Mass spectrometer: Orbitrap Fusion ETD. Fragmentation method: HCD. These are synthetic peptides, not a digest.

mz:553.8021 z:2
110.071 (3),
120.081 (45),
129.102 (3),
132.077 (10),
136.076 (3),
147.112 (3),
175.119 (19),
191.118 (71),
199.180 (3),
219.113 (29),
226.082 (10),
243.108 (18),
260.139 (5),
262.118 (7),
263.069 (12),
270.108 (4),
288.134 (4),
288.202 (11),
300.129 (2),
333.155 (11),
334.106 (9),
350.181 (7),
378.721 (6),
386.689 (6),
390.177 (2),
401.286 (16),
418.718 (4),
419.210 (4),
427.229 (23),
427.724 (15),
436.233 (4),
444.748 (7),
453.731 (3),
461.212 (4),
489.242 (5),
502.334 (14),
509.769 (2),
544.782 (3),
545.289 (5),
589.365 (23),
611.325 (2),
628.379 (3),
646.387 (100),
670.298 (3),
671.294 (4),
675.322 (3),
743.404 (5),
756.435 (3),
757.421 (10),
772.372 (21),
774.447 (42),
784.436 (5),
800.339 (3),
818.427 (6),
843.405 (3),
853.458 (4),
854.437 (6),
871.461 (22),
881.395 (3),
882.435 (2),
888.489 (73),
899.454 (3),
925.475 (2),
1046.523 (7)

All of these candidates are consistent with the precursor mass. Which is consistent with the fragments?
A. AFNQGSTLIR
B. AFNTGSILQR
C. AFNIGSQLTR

It is A, AFNQGSTLIR.

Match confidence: 99%
What each peak is:
imm F	120.081
y1	175.119
a2	191.118
b2	219.113
int NQ	243.108
int FN	262.118
y2	288.202
int NQG	300.129
b3	333.155
y7-H2O++	378.721
int FNQ	390.177
y3	401.286
y8-NH3++	436.233
y8++	444.748
b4	461.212
y4	502.334
y9-NH3++	509.769
parent-NH3++	545.289
y5	589.365
y6-H2O	628.379
y6	646.387
y7-H2O	756.435
y7-NH3	757.421
y7	774.447
y8-NH3	871.461
y8	888.489